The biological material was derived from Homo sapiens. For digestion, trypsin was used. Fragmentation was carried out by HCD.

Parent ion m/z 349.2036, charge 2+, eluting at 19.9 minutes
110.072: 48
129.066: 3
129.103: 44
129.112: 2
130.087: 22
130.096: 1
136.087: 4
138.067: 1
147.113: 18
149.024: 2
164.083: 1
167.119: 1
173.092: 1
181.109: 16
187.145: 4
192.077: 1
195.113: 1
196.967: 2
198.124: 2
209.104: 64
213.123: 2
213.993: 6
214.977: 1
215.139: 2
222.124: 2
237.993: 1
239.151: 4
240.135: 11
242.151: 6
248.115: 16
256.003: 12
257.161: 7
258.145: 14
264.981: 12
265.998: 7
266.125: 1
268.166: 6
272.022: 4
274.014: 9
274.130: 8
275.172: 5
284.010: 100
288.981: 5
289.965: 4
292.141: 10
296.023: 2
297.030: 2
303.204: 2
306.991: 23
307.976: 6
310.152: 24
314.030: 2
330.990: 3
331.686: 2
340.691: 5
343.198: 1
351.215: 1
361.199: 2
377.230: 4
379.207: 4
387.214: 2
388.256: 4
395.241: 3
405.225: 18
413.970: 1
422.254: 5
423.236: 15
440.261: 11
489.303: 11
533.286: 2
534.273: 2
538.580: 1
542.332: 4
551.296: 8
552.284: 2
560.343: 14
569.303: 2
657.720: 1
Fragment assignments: 110.072: imm H; 129.103: y1-18; 130.087: y1-17; 147.113: y1; 173.092: AT internal; 181.109: a2; 187.145: TL-28 internal; 209.104: b2; 215.139: TL internal; 242.151: LQ internal; 257.161: y2-18; 258.145: y2-17; 275.172: y2; 292.141: b3-18; 310.152: b3; 340.691: p-17^2; 343.198: TLQ internal; 388.256: y3; 395.241: a4; 405.225: b4-18; 423.236: b4; 489.303: y4; 533.286: b5-18; 534.273: b5-17; 542.332: y5-18; 551.296: b5; 560.343: y5
Possible identities: {"HATLQK": "99%"}
Calculated monoisotopic mass: 696.3919 Da | Error: +1.1 ppm | Protein match: Transcription intermediary factor 1-beta (TRIM28, Q13263) | Order not shown by the fragments: none